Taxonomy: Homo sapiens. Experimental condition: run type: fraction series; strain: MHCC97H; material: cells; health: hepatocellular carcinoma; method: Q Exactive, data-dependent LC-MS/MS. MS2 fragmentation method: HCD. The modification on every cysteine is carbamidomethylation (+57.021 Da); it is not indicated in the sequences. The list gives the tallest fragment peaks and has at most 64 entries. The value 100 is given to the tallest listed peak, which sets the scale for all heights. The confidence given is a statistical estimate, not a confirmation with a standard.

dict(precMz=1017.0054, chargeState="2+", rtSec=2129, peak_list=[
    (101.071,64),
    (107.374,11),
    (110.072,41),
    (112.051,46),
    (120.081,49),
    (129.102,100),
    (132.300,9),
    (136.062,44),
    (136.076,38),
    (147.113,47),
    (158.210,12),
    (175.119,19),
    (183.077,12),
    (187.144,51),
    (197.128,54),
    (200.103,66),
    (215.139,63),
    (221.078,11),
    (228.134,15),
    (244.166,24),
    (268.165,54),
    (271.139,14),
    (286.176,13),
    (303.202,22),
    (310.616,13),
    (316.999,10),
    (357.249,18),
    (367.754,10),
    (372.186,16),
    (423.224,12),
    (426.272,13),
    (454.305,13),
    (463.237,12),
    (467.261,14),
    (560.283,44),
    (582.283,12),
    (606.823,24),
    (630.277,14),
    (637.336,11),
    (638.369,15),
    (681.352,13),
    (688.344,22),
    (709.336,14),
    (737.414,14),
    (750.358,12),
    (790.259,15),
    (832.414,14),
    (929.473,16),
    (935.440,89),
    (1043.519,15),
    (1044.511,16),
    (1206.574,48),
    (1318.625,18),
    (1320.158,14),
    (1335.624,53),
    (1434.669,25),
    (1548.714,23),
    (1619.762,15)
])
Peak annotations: [(147.113, "y1"), (423.224, "y3"), (560.283, "y4"), (688.344, "y5"), (929.473, "y7"), (1043.519, "y8"), (1206.574, "y9"), (1335.624, "y10"), (1548.714, "y12"), (1619.762, "y13"), (215.139, "b2"), (286.176, "b3"), (129.102, "y1-H2O"), (1318.625, "y10-NH3"), (709.336, "y11-NH3++"), (197.128, "b2-H2O"), (268.165, "b3-H2O"), (467.261, "b5-H2O"), (582.283, "b6-NH3"), (681.352, "b7-NH3"), (935.440, "b16-NH3++"), (187.144, "a2"), (200.103, "int AQ"), (228.134, "int NL"), (271.139, "int AQA"), (372.186, "int TAQA"), (101.071, "Imm-Q"), (110.072, "Imm-H"), (120.081, "Imm-F"), (136.076, "Imm-Y")]
Candidates, best first:
1. LTAQANVEYNLQQHFEK (99%)
Elemental formula: C90H137N25O29; Monoisotopic mass: 2032.0014 Da; Error: -2.5 ppm; Bond coverage: 12 of 16; Measured neutral mass: 2031.996 Da; Residues the ladder does not order: L1-T2, N6-V7, L11-Q12, F15-E16